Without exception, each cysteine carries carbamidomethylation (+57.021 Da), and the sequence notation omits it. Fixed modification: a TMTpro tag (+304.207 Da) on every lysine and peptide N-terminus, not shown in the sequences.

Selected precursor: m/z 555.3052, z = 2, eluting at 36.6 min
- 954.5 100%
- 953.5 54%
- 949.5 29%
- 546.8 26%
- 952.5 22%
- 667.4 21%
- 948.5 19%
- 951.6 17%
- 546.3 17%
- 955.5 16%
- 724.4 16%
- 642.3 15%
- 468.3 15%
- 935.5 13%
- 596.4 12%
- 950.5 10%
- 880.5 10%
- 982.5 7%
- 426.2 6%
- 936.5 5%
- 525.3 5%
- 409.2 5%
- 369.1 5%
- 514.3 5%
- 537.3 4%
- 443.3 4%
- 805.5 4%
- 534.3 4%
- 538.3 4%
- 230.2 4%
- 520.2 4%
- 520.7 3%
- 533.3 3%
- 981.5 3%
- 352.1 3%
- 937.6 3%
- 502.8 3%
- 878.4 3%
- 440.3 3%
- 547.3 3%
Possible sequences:
1) YGAAGPNR [99%]
PTMs: only the fixed ones
Theoretical neutral mass: 1108.5950 Da
Share of listed intensity explained: 28%
Backbone bonds with an ion: 6 of 7
Protein: Putative NLP/P60 family protein (Putative secreted protein) (KY5_0375, A0A291Q1J0)
Taxon: Streptomyces formicae
Ion assignments: 369.1 [y3-NH3]; 426.2 [y4-NH3]; 440.3 [a1]; 443.3 [y4]; 468.3 [b1]; 514.3 [y5]; 525.3 [b2]; 546.3 [precursor-H2O^2]; 596.4 [b3]; 642.3 [y7]; 667.4 [b4]; 724.4 [b5]; 935.5 [b7]; 936.5 [b7 isotope]

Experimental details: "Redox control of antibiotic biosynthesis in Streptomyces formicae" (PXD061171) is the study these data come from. The sample was taken from Streptomyces formicae. Experimental condition: material: whole-cell biomass; medium: SFM agar; time: 5 days growth. The peptides come from proteins digested with trypsin. Recorded with CID fragmentation (instrument: Orbitrap Eclipse). Fragments were measured at unit resolution, so match them within 0.5 m/z.